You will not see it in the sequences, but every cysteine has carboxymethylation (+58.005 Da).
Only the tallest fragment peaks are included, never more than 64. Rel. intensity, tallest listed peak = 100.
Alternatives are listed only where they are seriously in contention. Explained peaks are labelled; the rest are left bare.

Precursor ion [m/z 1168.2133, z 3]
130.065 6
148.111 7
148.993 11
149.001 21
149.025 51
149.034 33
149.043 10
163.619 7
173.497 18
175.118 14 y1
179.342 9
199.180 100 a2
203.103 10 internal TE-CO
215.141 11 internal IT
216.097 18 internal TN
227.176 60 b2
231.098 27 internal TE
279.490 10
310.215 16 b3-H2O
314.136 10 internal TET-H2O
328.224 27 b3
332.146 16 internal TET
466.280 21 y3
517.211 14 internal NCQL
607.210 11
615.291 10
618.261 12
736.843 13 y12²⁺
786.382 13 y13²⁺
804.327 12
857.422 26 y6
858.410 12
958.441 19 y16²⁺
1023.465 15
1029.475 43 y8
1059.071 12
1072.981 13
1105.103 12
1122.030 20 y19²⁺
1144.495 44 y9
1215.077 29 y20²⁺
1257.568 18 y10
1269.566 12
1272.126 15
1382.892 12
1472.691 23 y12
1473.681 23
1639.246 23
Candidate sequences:
- LITETNCQLWVVEEQSVSQIDGDFEDYKR, probability 0.90
Modified residues: only the fixed ones; Precursor error: -1.9 ppm; Explained intensity: 61%; Cleavages seen: 13 of 28; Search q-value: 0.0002

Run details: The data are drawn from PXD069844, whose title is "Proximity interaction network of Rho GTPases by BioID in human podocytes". Sample origin: Homo sapiens. Sample details: material: immortalized podocytes, streptavidin pulldown. The digesting enzyme was trypsin. Spectrometer: Orbitrap Fusion.